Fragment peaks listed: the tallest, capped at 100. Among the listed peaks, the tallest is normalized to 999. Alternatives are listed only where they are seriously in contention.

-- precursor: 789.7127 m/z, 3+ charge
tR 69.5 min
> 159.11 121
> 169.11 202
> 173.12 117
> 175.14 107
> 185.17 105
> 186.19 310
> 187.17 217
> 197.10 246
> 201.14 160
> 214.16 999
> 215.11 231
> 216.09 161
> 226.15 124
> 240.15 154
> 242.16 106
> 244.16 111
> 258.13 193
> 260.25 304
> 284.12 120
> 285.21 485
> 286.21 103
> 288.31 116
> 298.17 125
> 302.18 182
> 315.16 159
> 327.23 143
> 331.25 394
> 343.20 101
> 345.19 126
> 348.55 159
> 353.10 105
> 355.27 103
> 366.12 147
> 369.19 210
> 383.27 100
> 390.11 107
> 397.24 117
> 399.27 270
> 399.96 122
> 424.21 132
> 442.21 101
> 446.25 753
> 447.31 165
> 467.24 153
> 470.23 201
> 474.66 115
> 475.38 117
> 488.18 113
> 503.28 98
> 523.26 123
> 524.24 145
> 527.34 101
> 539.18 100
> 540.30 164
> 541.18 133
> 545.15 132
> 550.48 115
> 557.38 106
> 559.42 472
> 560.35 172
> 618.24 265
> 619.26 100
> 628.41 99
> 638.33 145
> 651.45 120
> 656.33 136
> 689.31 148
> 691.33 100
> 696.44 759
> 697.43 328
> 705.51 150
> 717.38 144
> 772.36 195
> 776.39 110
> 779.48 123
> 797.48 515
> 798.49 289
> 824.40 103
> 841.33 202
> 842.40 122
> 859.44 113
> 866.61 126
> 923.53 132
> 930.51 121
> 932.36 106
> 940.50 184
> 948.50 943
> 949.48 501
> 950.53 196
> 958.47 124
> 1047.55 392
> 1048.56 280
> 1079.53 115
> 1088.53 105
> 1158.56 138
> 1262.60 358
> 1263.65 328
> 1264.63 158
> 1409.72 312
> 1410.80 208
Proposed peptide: VNAEGSVDSVFSQVC(triox)THLDALK, 90%
Chemical formula: C99H159N27O38S; Precursor mass error: +4.3 ppm; Protein: Adenylate kinase isoenzyme 1 (AK1, P00568); Observed mass: 2366.116 Da; Order taken from the database: V1-N2, E4-D8, S12-Q13, L21-K22
Peaks accounted for: b2 = 214.16, y8 = 948.50, y6 = 696.44, y4 = 446.25, y7 = 797.48, y8 M+1 = 949.48, b3 = 285.21, y5 = 559.42, y3 = 331.25, y9 = 1047.55, y11 = 1262.60, y6 M+1 = 697.43, y11 M+1 = 1263.65, y12 = 1409.72, a2 = 186.19, y2 = 260.25, y9 M+1 = 1048.56, y7++ = 399.27, b2-NH3 = 197.10, y12 M+1 = 1410.80, b8 = 772.36, y5 M+1 = 560.35, y4 M+1 = 447.31, b6-H2O = 540.30, y12++ = 705.51, y10-NH3 = 1158.56, b10 = 958.47, y7-H2O = 779.48, y8-H2O or a10 = 930.51, b4-NH3 = 397.24, b9 = 859.44

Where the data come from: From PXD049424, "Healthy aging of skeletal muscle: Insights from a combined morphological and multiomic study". Sample origin: Homo sapiens. Experimental condition: material: skeletal muscle biopsy; clinical group: healthy (no neuromuscular disorder); extract: whole tissue protein lysate, tryptic digest. Digestion enzyme: trypsin. Acquired on Orbitrap Fusion Lumos with HCD. Low-resolution MS/MS; allow 0.5 m/z on fragment masses.